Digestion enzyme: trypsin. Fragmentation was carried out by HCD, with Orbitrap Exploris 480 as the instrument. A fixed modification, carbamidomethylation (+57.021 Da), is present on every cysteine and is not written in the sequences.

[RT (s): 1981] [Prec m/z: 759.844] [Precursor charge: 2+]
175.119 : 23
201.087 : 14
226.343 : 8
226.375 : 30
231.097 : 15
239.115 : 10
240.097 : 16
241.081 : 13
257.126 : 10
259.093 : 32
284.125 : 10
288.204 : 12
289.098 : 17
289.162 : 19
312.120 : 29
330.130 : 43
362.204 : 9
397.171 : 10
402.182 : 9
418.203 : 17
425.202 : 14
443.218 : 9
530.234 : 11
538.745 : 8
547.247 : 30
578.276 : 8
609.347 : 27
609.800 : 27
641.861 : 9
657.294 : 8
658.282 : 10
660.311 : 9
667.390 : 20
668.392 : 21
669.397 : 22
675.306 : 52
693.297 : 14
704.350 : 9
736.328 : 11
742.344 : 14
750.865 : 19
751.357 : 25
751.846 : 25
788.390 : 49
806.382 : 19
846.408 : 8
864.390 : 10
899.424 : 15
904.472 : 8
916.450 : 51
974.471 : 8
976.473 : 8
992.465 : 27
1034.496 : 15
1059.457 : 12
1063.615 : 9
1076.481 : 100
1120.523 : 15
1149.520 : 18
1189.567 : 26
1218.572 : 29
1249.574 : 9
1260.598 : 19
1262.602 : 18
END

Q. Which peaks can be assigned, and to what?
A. 175.119 is y1 +R, 289.162 is y2 +N, 418.203 is y3 +E, 547.247 is y4 +E, 675.306 is y5 +Q, 788.390 is y6 +L, 916.450 is y7 +Q, 1076.481 is y8 +C, 538.745 is y8++, 1189.567 is y9 +L, 1260.598 is y10 +A, 259.093 is b2 +EE, 330.130 is b3 +A, 443.218 is b4 +L, 657.294 is y5-H2O, 658.282 is y5-NH3, 899.424 is y7-NH3, 1059.457 is y8-NH3, 530.234 is y8-NH3++, 241.081 is b2-H2O, 312.120 is b3-H2O, 425.202 is b4-H2O, 231.097 is a2, 201.087 is int. EA, 289.098 is int. CQ, 402.182 is int. LCQ

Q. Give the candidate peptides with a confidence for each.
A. EEALCQLQEENR
Estimated confidence: near certain
Alternative assignments: none in contention

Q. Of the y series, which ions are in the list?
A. y1, y2, y3, y4, y5, y6, y7, y8, y9 and y10.

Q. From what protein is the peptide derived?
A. Serine/threonine-protein kinase MRCK gamma (CDC42BPG, Q6DT37), residues 632 to 643.

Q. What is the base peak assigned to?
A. The identity of the m/z 1076.481 peak is y8: the last 8 residues (CQLQEENR), charge 1+.